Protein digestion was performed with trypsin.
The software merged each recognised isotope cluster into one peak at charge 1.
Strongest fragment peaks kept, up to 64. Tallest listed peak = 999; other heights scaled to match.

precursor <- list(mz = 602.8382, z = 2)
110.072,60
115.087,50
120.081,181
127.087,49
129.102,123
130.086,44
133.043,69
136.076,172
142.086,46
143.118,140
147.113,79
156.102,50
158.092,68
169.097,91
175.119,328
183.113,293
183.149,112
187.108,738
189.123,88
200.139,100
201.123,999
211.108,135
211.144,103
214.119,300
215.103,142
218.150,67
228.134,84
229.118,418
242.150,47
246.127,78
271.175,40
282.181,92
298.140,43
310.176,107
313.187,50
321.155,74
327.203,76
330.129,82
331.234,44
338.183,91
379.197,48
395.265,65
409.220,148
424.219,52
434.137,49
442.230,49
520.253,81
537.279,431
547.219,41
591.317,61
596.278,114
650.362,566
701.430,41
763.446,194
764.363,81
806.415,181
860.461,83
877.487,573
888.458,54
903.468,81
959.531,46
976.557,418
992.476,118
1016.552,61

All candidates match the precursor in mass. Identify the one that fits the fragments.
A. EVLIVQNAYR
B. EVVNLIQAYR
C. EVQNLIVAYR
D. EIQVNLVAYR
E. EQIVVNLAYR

B, peptide EVVNLIQAYR.

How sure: 0.99
Ions assigned: 175.119 y1 +R; 338.183 y2 +Y; 409.220 y3 +A; 537.279 y4 +Q; 650.362 y5 +I; 763.446 y6 +L; 877.487 y7 +N; 976.557 y8 +V; 229.118 b2 +EV; 442.230 b4 +VN; 158.092 y1-NH3; 321.155 y2-NH3; 520.253 y4-NH3; 860.461 y7-NH3; 959.531 y8-NH3; 211.108 b2-H2O; 310.176 b3-H2O; 424.219 b4-H2O; 201.123 a2; 200.139 int(NL-CO); 214.119 int(VN); 228.134 int(NL); 242.150 int(IQ); 313.187 int(VVN); 327.203 int(VNL); 136.076 Imm-Y